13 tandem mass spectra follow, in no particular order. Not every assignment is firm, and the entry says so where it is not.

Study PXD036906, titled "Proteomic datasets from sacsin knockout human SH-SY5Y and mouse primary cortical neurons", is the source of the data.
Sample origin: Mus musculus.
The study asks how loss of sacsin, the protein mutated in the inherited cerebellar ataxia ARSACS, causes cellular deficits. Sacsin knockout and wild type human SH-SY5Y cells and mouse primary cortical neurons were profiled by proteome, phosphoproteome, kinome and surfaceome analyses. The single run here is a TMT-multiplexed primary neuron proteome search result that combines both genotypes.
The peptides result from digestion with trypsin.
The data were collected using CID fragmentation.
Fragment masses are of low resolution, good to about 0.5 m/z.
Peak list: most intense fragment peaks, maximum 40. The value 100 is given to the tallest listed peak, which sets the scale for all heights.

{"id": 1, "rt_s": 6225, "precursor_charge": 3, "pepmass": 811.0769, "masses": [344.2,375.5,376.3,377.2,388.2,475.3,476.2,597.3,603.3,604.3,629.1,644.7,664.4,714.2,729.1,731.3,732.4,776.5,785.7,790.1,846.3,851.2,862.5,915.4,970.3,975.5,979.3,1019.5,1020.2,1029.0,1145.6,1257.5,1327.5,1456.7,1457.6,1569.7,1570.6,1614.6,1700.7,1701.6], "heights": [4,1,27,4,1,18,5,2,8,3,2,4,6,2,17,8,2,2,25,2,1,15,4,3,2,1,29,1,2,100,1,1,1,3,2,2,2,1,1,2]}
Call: [TMT6plex]-NPGVGN[Deamidated]GDDEAAELMQQVK[TMT6plex]
Conf.: 85%
Not ruled out: another sequence or form (prob. 15%)
Calculated mass: 2430.2102 Da
Bond coverage: 9 of 18
Peak assignments:
m/z 344.2: b1
m/z 376.3: y1
m/z 377.2: y1 isotope
m/z 475.3: y2
m/z 476.2: y2 isotope
m/z 597.3: b4
m/z 603.3: y3
m/z 604.3: y3 isotope
m/z 664.4: b12++
m/z 729.1: b13++
m/z 731.3: y4
m/z 732.4: y4 isotope
m/z 785.7: b14++
m/z 851.2: b15++
m/z 862.5: y5
m/z 915.4: b16++
m/z 975.5: y6
m/z 979.3: b17++
m/z 1029.0: b18++
m/z 1327.5: b12
m/z 1456.7: b13
m/z 1457.6: b13 isotope
m/z 1569.7: b14
m/z 1570.6: b14 isotope
m/z 1700.7: b15
m/z 1701.6: b15 isotope

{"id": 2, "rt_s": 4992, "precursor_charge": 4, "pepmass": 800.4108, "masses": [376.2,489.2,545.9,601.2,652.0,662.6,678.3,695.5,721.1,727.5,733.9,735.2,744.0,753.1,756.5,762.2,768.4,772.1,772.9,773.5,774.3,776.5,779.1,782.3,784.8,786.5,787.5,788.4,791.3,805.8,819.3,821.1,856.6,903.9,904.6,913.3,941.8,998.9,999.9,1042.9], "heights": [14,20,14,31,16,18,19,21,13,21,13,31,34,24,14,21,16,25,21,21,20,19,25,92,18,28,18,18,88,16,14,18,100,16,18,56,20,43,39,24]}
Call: [TMT6plex]-TGTYTC[Carbamidomethyl]SNSN[Deamidated]GLTSSIYVFVRDPAK[TMT6plex] with an M+1 precursor
Conf.: 85%
Not ruled out: another sequence or form (prob. 15%)
Calculated mass: 3196.6116 Da
Bond coverage: 9 of 24
Peak assignments:
m/z 376.2: y1
m/z 489.2: b3
m/z 601.2: b9++
m/z 662.6: y9++
m/z 695.5: y17+++
m/z 735.2: b5-H2O or b12-H2O++
m/z 744.0: b12++
m/z 753.1: b5
m/z 805.8: y12++
m/z 856.6: y13++
m/z 903.9: y22+++ or y14-H2O++
m/z 913.3: b6 or y14++
m/z 941.8: y15++
m/z 998.9: y16++
m/z 1042.9: y17++

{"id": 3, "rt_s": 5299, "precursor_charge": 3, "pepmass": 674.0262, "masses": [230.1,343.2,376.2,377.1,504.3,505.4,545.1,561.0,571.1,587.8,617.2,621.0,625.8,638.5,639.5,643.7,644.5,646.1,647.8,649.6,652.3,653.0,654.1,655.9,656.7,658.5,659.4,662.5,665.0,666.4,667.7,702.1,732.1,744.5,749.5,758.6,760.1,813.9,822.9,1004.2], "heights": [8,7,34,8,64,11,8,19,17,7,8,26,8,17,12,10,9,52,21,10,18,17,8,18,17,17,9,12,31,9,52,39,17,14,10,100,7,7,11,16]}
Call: [TMT6plex]-LMSQGYSYQDIQK[TMT6plex] with an M+1 precursor
Conf.: 99%
Calculated mass: 2018.0549 Da
Bond coverage: 6 of 12
Peak assignments:
m/z 343.2: b1
m/z 376.2: y1
m/z 377.1: y1 isotope
m/z 504.3: y2
m/z 505.4: y2 isotope
m/z 561.0: b3
m/z 571.1: b8-H2O++
m/z 617.2: y3
m/z 656.7: y9-H2O++
m/z 667.7: prec-H2O+++
m/z 702.1: b10++
m/z 732.1: y4
m/z 749.5: b11-H2O++
m/z 758.6: b11++

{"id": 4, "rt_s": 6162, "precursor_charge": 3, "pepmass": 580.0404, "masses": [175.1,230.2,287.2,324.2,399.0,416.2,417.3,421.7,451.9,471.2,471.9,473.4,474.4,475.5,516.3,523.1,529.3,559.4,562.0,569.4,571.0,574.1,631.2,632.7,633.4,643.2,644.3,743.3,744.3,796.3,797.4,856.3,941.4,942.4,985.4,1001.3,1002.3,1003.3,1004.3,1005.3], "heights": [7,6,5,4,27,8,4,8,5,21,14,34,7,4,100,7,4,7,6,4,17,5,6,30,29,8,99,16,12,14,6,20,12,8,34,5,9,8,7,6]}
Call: [TMT6plex]-TLQQAAVPLLPK[TMT6plex] with an M+1 precursor
Conf.: 30%
Not ruled out: another sequence or form (prob. 70%)
Peak assignments:
m/z 399.0: y5++
m/z 416.2: a2
m/z 421.7: b6++
m/z 471.2: b7++
m/z 473.4: y2
m/z 474.4: y2 isotope
m/z 569.4: y3-NH3
m/z 632.7: b10++
m/z 743.3: a5
m/z 796.3: y5
m/z 797.4: y5 isotope
m/z 941.4: b7
m/z 942.4: b7 isotope

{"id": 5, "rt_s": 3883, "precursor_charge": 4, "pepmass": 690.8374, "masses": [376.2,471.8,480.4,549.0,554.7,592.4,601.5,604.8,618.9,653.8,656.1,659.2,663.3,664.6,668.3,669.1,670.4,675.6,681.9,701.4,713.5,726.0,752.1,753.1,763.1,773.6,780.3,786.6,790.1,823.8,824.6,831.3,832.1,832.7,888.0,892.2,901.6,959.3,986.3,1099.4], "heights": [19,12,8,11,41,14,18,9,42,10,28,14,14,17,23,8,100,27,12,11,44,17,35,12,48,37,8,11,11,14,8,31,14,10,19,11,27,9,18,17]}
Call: [TMT6plex]-SC[Carbamidomethyl]C[Carbamidomethyl]DYALHVDITHWND[Dehydrated]SVK[TMT6plex]
Conf.: 45%
Not ruled out: [TMT6plex]-SC[Carbamidomethyl]C[Carbamidomethyl]DYALHVDITHWNDS[Dehydrated]VK[TMT6plex] (prob. 40%); another sequence or form (prob. 15%)
The site of the modification is ambiguous.
Peak assignments for the leading candidate:
m/z 376.2: y1
m/z 480.4: y6++
m/z 554.7: y12+++
m/z 592.4: y13+++
m/z 601.5: b13+++
m/z 618.9: b8++
m/z 656.1: y9++
m/z 659.2: y4
m/z 663.3: b14+++
m/z 668.3: b9++
m/z 670.4: y15+++
m/z 701.4: b15+++
m/z 713.5: y10++
m/z 726.0: b10++
m/z 752.1: b4
m/z 753.1: b4 isotope
m/z 763.1: y11++
m/z 773.6: y5 or b11-H2O++
m/z 823.8: b12-H2O++
m/z 831.3: y12++
m/z 832.7: b12++
m/z 888.0: y13++
m/z 901.6: b13++
m/z 959.3: y6
m/z 986.3: b6
m/z 1099.4: b7

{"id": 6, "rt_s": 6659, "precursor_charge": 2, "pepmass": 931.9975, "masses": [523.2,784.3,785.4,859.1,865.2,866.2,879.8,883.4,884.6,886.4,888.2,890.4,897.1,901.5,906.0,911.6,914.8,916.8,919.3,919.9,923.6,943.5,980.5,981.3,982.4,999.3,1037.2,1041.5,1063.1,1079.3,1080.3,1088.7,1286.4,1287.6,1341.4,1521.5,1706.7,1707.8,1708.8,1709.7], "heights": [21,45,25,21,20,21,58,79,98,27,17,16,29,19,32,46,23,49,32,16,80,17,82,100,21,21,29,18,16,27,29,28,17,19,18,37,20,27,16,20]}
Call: [TMT6plex]-LSFC[Carbamidomethyl]GADVGGFFK[TMT6plex]
Conf.: 60%
Not ruled out: another sequence or form (prob. 40%)
Peak assignments:
m/z 523.2: y2
m/z 784.3: y5
m/z 785.4: y5 isotope
m/z 865.2: b6
m/z 883.4: y6
m/z 980.5: b7
m/z 1079.3: b8
m/z 1286.4: y10

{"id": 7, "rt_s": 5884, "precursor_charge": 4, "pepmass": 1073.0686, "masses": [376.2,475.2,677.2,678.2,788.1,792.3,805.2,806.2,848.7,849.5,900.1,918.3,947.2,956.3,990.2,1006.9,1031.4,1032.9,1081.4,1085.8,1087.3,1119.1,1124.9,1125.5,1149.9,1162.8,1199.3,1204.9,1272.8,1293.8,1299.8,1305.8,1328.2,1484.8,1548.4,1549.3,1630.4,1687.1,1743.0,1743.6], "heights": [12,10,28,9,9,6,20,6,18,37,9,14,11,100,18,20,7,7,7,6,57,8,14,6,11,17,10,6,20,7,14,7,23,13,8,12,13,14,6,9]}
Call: [TMT6plex]-IDEPLEGSEDRIITITGTQDQIQNAQYLLQN[Deamidated]SVK[TMT6plex]
Conf.: 75%
Not ruled out: another sequence or form (prob. 25%)
Peak assignments:
m/z 376.2: y1
m/z 475.2: y2
m/z 677.2: y4
m/z 678.2: y4 isotope
m/z 788.1: y5-NH3
m/z 792.3: b12++
m/z 805.2: y5
m/z 806.2: y5 isotope
m/z 848.7: b13++
m/z 918.3: y6
m/z 956.3: b15++
m/z 1006.9: b16++
m/z 1031.4: y7
m/z 1085.8: b18++
m/z 1149.9: b19++
m/z 1199.3: b9
m/z 1328.2: b22++
m/z 1548.4: b26++
m/z 1743.0: b29++

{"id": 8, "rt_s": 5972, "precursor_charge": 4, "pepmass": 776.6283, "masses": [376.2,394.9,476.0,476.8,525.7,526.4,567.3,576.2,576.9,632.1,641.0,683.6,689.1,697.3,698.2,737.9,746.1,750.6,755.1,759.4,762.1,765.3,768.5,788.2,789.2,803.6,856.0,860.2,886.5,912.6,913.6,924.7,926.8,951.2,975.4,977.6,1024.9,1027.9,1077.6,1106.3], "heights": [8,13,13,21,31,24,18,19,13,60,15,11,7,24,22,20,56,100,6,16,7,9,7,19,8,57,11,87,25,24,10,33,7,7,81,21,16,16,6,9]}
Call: [TMT6plex]-AMGSIVYVTEIDPIC[Carbamidomethyl]ALQAC[Carbamidomethyl]M[Carbamidomethyl]DGFR
Conf.: 35%
Not ruled out: another sequence or form (prob. 65%)
Peak assignments:
m/z 394.9: b6++
m/z 576.2: b4
m/z 641.0: b10++
m/z 746.1: b12-H2O++
m/z 755.1: b12++
m/z 803.6: b13++
m/z 856.0: y14++
m/z 860.2: b14++
m/z 912.6: y15++
m/z 975.4: b16++
m/z 1027.9: y17++

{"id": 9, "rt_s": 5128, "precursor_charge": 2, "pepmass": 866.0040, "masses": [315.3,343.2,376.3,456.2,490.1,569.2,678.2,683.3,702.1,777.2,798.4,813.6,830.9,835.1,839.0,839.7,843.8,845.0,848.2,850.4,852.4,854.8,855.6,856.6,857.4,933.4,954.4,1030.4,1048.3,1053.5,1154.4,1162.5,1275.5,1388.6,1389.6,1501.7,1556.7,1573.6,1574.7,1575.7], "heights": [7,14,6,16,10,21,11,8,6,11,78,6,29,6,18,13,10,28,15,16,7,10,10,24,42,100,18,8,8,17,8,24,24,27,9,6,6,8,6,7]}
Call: [TMT6plex]-ILLNDGVVTSPFAR
Conf.: 99%
Calculated mass: 1729.9930 Da
Bond coverage: 9 of 13
Peak assignments:
m/z 315.3: a1
m/z 343.2: b1
m/z 456.2: b2
m/z 490.1: y4
m/z 569.2: b3
m/z 678.2: y6
m/z 683.3: b4
m/z 777.2: y7
m/z 798.4: b5
m/z 856.6: prec-H2O++
m/z 933.4: y9
m/z 954.4: b7
m/z 1030.4: y10-H2O
m/z 1048.3: y10
m/z 1053.5: b8
m/z 1162.5: y11
m/z 1275.5: y12
m/z 1388.6: y13
m/z 1389.6: y13 isotope
m/z 1556.7: b13

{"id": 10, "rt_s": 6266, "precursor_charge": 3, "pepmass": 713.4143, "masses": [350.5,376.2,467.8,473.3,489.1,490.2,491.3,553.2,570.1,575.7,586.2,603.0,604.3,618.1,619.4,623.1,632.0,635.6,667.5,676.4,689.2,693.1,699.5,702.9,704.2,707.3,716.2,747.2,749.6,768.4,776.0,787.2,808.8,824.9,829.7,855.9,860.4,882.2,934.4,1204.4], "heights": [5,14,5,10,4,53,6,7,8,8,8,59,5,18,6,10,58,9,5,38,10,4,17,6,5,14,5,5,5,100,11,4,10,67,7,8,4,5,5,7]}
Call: [TMT6plex]-YQILNN[Deamidated]EVFAILNK[TMT6plex]
Conf.: 45%
Not ruled out: [TMT6plex]-YQILN[Deamidated]NEVFAILNK[TMT6plex] (prob. 45%); [TMT6plex]-YQ[Deamidated]ILNNEVFAILNK[TMT6plex] (prob. 5%)
The site of the modification is ambiguous.
Peak assignments for the leading candidate:
m/z 376.2: y1
m/z 467.8: y6++
m/z 473.3: y2-NH3
m/z 490.2: y2
m/z 491.3: y2 isotope
m/z 553.2: b7++
m/z 586.2: y3-NH3
m/z 603.0: b8++ or y3
m/z 676.4: b9++
m/z 699.5: y4-NH3
m/z 702.9: b10-H2O++
m/z 707.3: prec-H2O+++
m/z 716.2: y4
m/z 747.2: b4
m/z 768.4: b11++
m/z 824.9: b12++
m/z 934.4: y6
m/z 1204.4: b8

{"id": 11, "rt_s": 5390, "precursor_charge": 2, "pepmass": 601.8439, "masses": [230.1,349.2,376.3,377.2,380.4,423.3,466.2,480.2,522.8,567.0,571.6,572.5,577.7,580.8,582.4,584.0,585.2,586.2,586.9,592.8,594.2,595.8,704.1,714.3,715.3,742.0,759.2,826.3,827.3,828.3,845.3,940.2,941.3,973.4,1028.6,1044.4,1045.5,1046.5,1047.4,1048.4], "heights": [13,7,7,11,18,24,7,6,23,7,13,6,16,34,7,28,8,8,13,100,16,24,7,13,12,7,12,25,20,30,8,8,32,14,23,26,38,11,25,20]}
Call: [TMT6plex]-FSSYLLSR with an M+1 precursor
Conf.: 45%
Not ruled out: another sequence or form (prob. 55%)
Peak assignments:
m/z 349.2: a1
m/z 377.2: b1
m/z 714.3: b4

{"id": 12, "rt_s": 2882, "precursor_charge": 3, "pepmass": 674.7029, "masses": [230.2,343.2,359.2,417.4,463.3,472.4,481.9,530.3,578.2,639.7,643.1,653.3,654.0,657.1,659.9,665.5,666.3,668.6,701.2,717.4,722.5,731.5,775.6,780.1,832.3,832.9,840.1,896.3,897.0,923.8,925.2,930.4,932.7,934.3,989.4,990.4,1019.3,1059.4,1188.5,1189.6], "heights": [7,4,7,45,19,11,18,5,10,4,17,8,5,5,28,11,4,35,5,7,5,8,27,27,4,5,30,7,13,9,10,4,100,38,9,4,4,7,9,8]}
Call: [TMT6plex]-IETQTQEEVRDSK[TMT6plex] with an M+1 precursor
Conf.: 99%
Calculated mass: 2020.0842 Da
Bond coverage: 8 of 12
Peak assignments:
m/z 343.2: b1
m/z 417.4: y5++
m/z 463.3: y2
m/z 472.4: b2
m/z 481.9: y6++
m/z 530.3: b7++
m/z 578.2: y3
m/z 668.6: prec-H2O+++
m/z 701.2: b4
m/z 717.4: y4-NH3
m/z 722.5: b10++
m/z 775.6: y11++
m/z 780.1: b11++
m/z 840.1: y12++
m/z 930.4: b6
m/z 1059.4: b7
m/z 1188.5: b8
m/z 1189.6: b8 isotope

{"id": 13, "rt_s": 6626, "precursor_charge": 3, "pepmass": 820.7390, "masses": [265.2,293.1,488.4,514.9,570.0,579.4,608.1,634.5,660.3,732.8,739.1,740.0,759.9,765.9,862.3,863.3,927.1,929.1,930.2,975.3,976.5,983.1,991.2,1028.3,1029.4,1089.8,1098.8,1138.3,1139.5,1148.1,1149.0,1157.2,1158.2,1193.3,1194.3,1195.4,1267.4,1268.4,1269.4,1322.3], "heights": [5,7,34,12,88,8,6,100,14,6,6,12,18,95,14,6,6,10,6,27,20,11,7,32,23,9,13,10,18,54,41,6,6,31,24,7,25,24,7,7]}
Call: [TMT6plex]-FVAISDLYEPIDDGSESQVF
Conf.: 90%
Calculated mass: 2459.1947 Da
Bond coverage: 8 of 19
Peptide ends: one end was not made by the enzyme
Peak assignments:
m/z 660.3: b4
m/z 739.1: b11++
m/z 862.3: b6
m/z 863.3: b6 isotope
m/z 975.3: b7
m/z 976.5: b7 isotope
m/z 983.1: y9
m/z 1089.8: b18-H2O++ or b18-NH3++
m/z 1098.8: b18++
m/z 1138.3: b8
m/z 1148.1: b19++
m/z 1193.3: y11
m/z 1194.3: y11 isotope
m/z 1267.4: b9
m/z 1268.4: b9 isotope
m/z 1322.3: y12